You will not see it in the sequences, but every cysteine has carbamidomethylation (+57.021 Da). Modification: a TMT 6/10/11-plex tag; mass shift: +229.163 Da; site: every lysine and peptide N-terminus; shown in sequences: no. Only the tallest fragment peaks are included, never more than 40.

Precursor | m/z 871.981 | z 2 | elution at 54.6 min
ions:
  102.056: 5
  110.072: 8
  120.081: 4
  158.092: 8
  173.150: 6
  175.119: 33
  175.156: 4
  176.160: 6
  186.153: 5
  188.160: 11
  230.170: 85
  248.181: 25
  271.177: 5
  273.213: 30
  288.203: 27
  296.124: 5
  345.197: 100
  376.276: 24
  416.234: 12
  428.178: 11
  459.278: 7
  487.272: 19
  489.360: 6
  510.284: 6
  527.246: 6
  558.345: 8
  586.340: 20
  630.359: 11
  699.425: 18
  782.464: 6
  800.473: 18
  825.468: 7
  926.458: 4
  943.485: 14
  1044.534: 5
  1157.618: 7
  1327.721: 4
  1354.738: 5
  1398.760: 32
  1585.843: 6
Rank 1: N[Deamidated]AAVLTPSENVEIR
Confidence in the match: very high, 99%
Modified residues: deamidation on N1
Elemental formula: C72[13C]4H128N19[15N]O26
Theoretical neutral mass: 1741.9413 Da
Explained intensity: 74%
Bond coverage: 9 of 13
Source protein: Obscurin (Obscn, A2AAJ9)
Residues: 2456-2469
Observed mass: 1741.947 Da
Order taken from the database: P7-E9, N10-E12
Peak assignments: 102.06: imm(E), 158.09: y1-NH3, 175.12: y1, 230.17: tag ion, 271.18: y2-NH3, 288.20: y2, 345.20: b1, 416.23: b2, 428.18: int. PSEN, 459.28: a3, 487.27: b3, 527.25: int. PSENV, 558.35: a4, 586.34: b4, 630.36: y5, 699.43: b5, 782.46: b6-H2O, 800.47: b6, 926.46: y8-NH3, 943.49: y8, 1044.53: y9, 1157.62: y10, 1327.72: y12, 1398.76: y13

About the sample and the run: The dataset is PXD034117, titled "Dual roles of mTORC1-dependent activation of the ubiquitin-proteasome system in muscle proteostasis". The sample is from Mus musculus. Protein cleavage by trypsin. Spectra from Q Exactive HF.